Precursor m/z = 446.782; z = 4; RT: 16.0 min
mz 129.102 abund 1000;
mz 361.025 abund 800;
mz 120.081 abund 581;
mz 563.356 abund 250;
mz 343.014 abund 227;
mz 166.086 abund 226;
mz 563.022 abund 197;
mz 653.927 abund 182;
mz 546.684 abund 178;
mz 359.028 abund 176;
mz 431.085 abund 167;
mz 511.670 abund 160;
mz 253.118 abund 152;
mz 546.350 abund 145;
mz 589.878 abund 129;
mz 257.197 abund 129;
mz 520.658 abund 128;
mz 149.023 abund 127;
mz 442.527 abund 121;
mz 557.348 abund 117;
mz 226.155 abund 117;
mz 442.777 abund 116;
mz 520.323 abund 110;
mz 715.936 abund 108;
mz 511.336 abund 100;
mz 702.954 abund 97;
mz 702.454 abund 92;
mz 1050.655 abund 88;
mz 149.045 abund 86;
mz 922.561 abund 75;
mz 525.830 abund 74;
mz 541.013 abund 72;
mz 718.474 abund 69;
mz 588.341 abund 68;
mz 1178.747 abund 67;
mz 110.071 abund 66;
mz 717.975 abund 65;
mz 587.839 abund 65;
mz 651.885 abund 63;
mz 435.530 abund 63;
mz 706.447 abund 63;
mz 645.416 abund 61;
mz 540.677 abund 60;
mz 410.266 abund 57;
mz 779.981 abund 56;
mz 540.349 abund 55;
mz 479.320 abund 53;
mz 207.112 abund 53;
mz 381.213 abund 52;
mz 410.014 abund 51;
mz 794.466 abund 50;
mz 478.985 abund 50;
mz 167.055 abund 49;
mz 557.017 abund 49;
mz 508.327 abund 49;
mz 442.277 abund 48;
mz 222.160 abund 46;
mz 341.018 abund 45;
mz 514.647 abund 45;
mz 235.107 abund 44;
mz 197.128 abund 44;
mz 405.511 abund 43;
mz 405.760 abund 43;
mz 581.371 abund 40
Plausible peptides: {"PKKKKKRFSFKKSF": "99%"}
Elemental formula: C86H142N24O17
Matched intensity: 37%
Bond coverage: 8 of 13
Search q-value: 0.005
Protein: Myristoylated alanine-rich C-kinase substrate (MARCKS, P29966)
Neutral mass: 1783.099 Da
Explained peaks: {"imm(F)": 120.08, "y1": 166.09, "b2": 226.16, "y2-H2O": 235.11, "y2": 253.12, "y3": 381.21, "precursor-H2O++++": 442.28, "precursor-NH3++++": 442.53, "precursor-NH3++++ isotope": 442.78, "b12+++": 511.34, "b12+++ isotope": 511.67, "y12+++": 520.32, "y12+++ isotope": 520.66, "b13+++": 540.35, "y13+++": 563.02, "y13+++ isotope": 563.36, "y9++": 587.84, "y9++ isotope": 588.34, "y10++": 651.89, "b11++": 702.45, "b11++ isotope": 702.95, "y11++": 715.94, "y12++": 779.98}

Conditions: The sample was prepared from Homo sapiens. The sample: material: brain tumor tissue; clinical group: medulloblastoma; extract: HLA class II immunoprecipitation (Tü39 and L243). Take into account that no protease digestion was applied to these peptides. Which instrument and fragmentation? Orbitrap Fusion Lumos and HCD.